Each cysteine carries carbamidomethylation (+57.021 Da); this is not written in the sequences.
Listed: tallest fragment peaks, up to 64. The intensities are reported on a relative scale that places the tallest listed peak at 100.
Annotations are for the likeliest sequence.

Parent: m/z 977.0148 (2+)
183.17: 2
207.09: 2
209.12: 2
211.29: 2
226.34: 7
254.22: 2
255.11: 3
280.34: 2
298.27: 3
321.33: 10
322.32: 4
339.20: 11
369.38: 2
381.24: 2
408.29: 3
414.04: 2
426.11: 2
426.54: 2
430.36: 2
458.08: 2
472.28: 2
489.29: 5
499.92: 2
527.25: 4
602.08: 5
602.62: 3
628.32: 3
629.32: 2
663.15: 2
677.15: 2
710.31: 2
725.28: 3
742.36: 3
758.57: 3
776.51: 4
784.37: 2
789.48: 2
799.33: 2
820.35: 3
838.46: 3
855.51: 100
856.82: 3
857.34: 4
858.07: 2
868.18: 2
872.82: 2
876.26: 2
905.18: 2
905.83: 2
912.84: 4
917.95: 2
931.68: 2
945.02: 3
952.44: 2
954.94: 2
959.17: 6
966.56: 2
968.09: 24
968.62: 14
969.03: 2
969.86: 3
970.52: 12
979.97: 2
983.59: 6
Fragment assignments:
- 489.29: y4
- 758.57: y7
- 970.52: y9
- 226.34: b2
- 339.20: b3
- 527.25: b5
- 628.32: b6
- 742.36: b7
- 983.59: b9
- 255.11: y2-NH3
- 209.12: b2-NH3
- 321.33: b3-H2O
- 408.29: b4-H2O
- 725.28: b7-NH3
- 855.51: y8 or b8
- 968.09: prec-H2O^2
Best match: KPISTTNLQDPGVLGCPR (firm)
PTMs: only the fixed ones
Precursor mass error: +0.1 ppm
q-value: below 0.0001
Measured neutral mass: 1952.015 Da
Residues whose order the peaks leave open: K1-P2, S4-T5, L8-Q9, D10-P11, G12-L14, G15-R18

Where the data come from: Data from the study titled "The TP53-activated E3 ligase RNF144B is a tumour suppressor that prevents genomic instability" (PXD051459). Biological source: Mus musculus. enzyme=trypsin. MS instrument: Orbitrap Eclipse | fragmentation: HCD. The fragment scans are low resolution (about ±0.5 m/z).